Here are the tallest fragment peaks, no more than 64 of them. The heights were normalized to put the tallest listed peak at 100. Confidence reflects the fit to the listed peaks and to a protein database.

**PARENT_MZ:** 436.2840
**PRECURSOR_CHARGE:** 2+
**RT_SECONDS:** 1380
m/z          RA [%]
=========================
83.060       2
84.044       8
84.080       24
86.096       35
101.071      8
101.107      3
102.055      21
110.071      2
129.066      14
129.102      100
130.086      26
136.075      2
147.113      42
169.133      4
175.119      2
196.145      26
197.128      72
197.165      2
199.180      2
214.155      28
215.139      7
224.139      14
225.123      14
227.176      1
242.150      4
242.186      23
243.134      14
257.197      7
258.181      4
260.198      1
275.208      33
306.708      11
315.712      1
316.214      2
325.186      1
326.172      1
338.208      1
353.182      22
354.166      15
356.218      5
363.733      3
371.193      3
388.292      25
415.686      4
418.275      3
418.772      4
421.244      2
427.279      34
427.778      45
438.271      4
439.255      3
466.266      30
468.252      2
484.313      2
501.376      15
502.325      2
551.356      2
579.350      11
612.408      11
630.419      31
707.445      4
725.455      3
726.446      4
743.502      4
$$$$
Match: QIEILKK
Probability correct: 0.99
Chemical formula: C40H74N10O11; Theoretical neutral mass: 870.5539 Da; Backbone bonds with an ion: 6 of 6; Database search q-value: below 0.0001; Order taken from the database: none
Fragment assignments: 84.044 imm E-H2O; 84.080 imm K-NH3; 86.096 imm L/I; 101.071 a1; 101.107 imm K; 102.055 imm E; 129.102 y1-H2O; 130.086 y1-NH3; 147.113 y1; 199.180 int. IL-CO; 214.155 a2; 215.139 int. IE-CO; 224.139 b2-H2O; 225.123 b2-NH3; 227.176 int. IL; 242.150 b2; 242.186 int. LK; 243.134 int. IE; 257.197 y2-H2O; 258.181 y2-NH3; 275.208 y2; 306.708 y5-H2O²⁺; 315.712 y5²⁺; 338.208 int. IEI-H2O; 353.182 b3-H2O; 354.166 b3-NH3; 356.218 int. IEI; 371.193 b3; 388.292 y3; 427.279 prec-H2O²⁺; 466.266 b4-H2O; 484.313 int. EILK; 501.376 y4; 579.350 b5-H2O; 612.408 y5-H2O; 630.419 y5; 707.445 b6-H2O; 725.455 b6; 743.502 y6

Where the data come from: The sample was prepared from Prevotella intermedia ATCC 25611 = DSM 20706. Prevotella intermedia was fractionated into membrane, soluble, detergent-extracted inner membrane and outer membrane vesicle samples to characterise its O-glycoproteome. Some membrane and vesicle samples were partially deglycosylated with trifluoromethanesulfonic acid. Proteins were separated by SDS-PAGE into 12 gel segments, digested and analysed by LC-MS/MS. The sample: strain: ATCC 25611. Digested with trypsin. Mass spectrometer used: Orbitrap Fusion Lumos.